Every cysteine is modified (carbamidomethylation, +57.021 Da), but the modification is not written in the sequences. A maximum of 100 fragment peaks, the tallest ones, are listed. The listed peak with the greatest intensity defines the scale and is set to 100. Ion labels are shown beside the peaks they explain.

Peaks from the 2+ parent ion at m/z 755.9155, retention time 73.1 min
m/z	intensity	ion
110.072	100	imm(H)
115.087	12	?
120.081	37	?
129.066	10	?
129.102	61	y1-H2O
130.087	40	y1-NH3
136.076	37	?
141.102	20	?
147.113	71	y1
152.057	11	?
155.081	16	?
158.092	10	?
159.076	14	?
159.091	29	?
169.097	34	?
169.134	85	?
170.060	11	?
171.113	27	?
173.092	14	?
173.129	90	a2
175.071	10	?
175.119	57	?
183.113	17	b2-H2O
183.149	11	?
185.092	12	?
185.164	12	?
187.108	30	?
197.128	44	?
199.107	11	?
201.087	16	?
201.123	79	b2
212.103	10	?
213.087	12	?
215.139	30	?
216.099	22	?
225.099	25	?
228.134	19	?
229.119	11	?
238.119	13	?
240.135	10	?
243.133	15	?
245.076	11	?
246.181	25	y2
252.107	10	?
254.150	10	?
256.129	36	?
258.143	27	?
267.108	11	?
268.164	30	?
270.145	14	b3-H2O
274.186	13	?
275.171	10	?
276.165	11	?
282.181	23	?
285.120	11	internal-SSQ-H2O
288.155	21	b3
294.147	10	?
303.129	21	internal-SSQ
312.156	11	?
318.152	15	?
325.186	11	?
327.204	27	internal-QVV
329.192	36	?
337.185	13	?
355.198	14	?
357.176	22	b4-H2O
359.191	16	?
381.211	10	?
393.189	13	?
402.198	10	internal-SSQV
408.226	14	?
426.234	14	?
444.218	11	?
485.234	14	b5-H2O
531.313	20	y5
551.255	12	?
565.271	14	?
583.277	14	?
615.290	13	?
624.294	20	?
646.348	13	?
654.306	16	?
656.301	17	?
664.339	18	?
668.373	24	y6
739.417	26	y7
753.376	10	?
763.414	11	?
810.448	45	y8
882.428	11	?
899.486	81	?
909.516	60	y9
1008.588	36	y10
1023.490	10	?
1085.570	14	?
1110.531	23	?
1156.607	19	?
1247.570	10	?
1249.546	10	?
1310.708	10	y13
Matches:
- SLSSQVVAAHGDIVK (prob. 99%)
Formula: C65H111N19O22
Explained intensity: 37%
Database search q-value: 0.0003
Source protein: Myosin IA (hum-5, G5ECZ0)
Neutral mass: 1509.816 Da
Residues the ladder does not order: S1-L2, S4-Q5, G11-I13

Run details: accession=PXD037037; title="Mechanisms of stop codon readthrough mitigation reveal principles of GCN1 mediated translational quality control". Species listed for the study: Caenorhabditis elegans and Homo sapiens. Peptides were produced with trypsin as the protease. Instrument used: Q Exactive HF. Fragmentation used: HCD.